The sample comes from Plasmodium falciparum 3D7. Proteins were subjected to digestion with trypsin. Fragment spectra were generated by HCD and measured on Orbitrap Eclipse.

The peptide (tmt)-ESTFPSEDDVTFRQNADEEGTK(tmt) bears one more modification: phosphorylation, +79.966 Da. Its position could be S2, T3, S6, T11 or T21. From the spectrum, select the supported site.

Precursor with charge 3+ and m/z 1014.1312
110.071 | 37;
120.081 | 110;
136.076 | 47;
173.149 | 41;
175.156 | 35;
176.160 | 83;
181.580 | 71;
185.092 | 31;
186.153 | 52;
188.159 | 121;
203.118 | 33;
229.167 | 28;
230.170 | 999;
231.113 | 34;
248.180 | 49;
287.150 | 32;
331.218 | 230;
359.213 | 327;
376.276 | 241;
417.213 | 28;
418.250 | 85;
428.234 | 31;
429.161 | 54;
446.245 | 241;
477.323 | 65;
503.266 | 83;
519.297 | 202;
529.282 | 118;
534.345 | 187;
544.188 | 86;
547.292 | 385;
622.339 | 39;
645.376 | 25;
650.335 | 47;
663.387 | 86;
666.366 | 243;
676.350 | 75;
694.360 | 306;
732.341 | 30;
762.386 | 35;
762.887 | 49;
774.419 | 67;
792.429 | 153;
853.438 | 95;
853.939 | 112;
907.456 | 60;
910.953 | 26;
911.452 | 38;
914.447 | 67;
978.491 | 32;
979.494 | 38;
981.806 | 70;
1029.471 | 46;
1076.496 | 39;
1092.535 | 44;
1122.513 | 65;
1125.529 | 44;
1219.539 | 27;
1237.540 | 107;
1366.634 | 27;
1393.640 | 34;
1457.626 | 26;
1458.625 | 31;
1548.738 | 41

The site turns out to be T11: (tmt)-ESTFPSEDDVT(ph)FRQNADEEGTK(tmt). Localization to T11 is in line with b8 at 1122.513 and b9 at 1237.540; localization to S6 is not. Fits T11, not T3: b3 at 547.292, b4 at 694.360 and b9 at 1237.540. Placement on T11 fits b2 at 446.245, b3 at 547.292 and b4 at 694.360; placement on S2 does not.

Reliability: very strong
Fragment annotation: imm F (120.081); int. PS (185.092); cleaved tag (230.170); a1 (331.218); b1 (359.213); y1 (376.276); a2 (418.250); b2-H2O (428.234); int. PSED (429.161); b2 (446.245); y2 (477.323); a3 (519.297); b3-H2O (529.282); y3 (534.345); int. PSEDD (544.188); b3 (547.292); y4-H2O (645.376); y4 (663.387); a4 (666.366); b4-H2O (676.350); b4 (694.360); y11²⁺ (762.386); y11²⁺ iso1 (762.887); y5-H2O (774.419); y5 (792.429); y13-H3PO4²⁺ (853.438); y13-H3PO4²⁺ iso1 (853.939); y6 (907.456); y14-H3PO4²⁺ (910.953); y14-H3PO4²⁺ iso1 (911.452); y7 (978.491); y7 iso1 (979.494); y17-H3PO4²⁺ (1076.496); y8 (1092.535); b8 (1122.513); b9-H2O (1219.539); b9 (1237.540)